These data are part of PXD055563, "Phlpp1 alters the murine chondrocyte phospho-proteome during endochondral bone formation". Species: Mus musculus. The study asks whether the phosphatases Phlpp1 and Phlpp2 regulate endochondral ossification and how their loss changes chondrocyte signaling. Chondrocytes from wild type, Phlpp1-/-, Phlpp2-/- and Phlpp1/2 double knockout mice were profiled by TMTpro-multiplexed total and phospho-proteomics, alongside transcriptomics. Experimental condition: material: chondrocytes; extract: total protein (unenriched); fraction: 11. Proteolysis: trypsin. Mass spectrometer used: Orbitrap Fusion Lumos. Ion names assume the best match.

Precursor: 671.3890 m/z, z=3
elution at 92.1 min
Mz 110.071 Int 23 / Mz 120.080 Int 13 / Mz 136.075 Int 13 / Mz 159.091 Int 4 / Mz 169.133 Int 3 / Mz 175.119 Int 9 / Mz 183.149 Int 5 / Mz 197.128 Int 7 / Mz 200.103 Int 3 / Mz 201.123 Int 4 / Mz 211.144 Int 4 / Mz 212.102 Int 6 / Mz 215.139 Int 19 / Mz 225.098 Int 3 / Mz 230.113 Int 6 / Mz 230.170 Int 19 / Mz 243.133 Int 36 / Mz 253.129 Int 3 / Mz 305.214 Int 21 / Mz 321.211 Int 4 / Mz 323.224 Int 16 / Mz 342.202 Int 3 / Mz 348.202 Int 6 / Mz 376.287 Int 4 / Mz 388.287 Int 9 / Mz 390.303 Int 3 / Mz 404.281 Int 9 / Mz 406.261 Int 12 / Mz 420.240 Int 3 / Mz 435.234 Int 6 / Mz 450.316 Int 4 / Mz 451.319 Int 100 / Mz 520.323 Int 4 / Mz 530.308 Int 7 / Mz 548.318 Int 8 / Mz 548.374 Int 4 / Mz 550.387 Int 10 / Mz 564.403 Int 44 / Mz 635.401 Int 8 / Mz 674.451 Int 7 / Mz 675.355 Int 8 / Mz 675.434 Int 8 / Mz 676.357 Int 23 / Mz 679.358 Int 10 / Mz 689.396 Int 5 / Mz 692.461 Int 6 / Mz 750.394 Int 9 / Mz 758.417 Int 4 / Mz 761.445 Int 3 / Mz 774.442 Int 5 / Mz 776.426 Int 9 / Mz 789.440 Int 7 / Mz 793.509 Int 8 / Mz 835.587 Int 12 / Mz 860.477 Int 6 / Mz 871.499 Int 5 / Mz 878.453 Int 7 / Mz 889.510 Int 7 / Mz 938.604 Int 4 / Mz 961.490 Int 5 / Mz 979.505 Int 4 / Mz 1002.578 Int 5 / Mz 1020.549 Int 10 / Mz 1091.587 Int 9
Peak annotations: 451.319 y(1) +K[TMTpro] | 564.403 y(2) +L | 692.461 y(3) +Q | 793.509 y(4) +T | 243.133 b(2) +IE | 342.202 b(3) +V | 689.396 b(6) +PLH | 776.426 b(7) +S | 889.510 b(8) +L | 1020.549 b(9) +M | 1091.587 b(10) +A | 674.451 y(3)-H2O | 675.434 y(3)-NH3 | 758.417 b(7)-H2O | 871.499 b(8)-H2O | 215.139 a(2) | 169.133 internal VP-CO | 183.149 internal PL-CO | 197.128 internal VP | 200.103 internal AQ | 201.123 internal SL | 211.144 internal PL | 212.102 internal QT-H2O | 225.098 internal HS | 230.113 internal QT | 348.202 internal PLH | 435.234 internal PLHS | 548.318 internal PLHSL | 679.358 internal PLHSLM | 110.071 imm H | 305.214 whole tag
Top candidate: IEVPLHSLMAQTQLK[TMTpro]
Confidence in the match: 99%
Also possible: nothing close
Modifications: a TMTpro tag on K15 | Molecular formula: C84[13C]7H155N21[15N]2O25S | Matched intensity: 61% | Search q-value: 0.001 | Species: Mus musculus | Order not fixed by the main ion series: I1-E2, P4-H6